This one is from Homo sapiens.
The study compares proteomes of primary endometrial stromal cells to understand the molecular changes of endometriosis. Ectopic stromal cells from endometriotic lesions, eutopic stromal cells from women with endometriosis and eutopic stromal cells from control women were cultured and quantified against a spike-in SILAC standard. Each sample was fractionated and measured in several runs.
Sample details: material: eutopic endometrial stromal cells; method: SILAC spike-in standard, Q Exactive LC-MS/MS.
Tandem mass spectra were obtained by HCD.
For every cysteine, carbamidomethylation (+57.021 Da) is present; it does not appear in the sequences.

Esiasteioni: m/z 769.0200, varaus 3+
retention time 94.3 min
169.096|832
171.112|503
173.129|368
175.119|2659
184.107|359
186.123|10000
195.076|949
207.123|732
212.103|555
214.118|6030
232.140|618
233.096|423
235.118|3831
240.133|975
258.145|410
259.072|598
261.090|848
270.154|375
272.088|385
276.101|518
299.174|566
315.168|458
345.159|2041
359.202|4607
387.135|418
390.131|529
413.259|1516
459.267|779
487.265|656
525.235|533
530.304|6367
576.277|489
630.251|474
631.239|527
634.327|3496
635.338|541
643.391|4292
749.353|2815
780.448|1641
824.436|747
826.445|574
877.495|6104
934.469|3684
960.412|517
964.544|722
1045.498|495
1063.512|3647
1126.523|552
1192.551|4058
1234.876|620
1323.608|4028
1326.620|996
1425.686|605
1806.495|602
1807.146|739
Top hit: (+42.01)-TPNEERNVMEEGKDFQPSR
Reliability: confident
Molecular formula: C95H149N29O36S
Calculated mass: 2304.0441 Da
Precursor mass error: -2.6 ppm
Share of listed intensity explained: 31%
Protein match: Coatomer subunit beta' (COPB2, P35606)
Neutral mass: 2304.038 Da
Identified fragments:
  175.119 y1
  315.168 internal-EGK
  345.159 internal-NVM
  359.202 y3
  390.131 internal-MEE
  487.265 y4
  634.327 y5
  749.353 y6
  934.469 y8
  1045.498 y9-18
  1063.512 y9
  1192.551 y10